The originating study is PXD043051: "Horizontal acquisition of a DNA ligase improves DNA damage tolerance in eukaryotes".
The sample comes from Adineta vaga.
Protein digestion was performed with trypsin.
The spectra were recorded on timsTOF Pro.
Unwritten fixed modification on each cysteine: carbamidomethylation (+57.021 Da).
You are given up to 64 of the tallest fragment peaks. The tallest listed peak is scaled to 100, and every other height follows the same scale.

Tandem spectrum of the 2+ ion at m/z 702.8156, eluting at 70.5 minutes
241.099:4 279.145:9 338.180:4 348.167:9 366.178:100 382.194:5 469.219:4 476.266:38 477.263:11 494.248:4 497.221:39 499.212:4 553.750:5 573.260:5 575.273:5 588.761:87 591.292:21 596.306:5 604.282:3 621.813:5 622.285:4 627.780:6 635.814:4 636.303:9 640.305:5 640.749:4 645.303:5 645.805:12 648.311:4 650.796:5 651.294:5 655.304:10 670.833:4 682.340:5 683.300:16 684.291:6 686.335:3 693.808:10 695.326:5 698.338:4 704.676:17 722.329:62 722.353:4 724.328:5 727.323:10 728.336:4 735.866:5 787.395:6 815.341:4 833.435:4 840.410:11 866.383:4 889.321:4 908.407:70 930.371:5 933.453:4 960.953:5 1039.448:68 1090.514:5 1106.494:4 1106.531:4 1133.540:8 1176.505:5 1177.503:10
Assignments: 476.266 = y4, 591.292 = y5, 722.329 = y6, 908.407 = y7, 1039.448 = y8, 1176.505 = y9, 588.761 = y9++, 645.303 = y10++, 366.178 = b3, 497.221 = b4, 683.300 = b5, 636.303 = y10-H2O++, 348.167 = b3-H2O, 338.180 = a3, 655.304 = a5, 693.808 = precursor-H2O++, 382.194 = internal LHM
First choice: DLHMWMDGMIR (prob. 99%)
Molecular formula: C60H93N17O16S3; Precursor mass error: +1.3 ppm; Backbone bonds with an ion: 7 of 10; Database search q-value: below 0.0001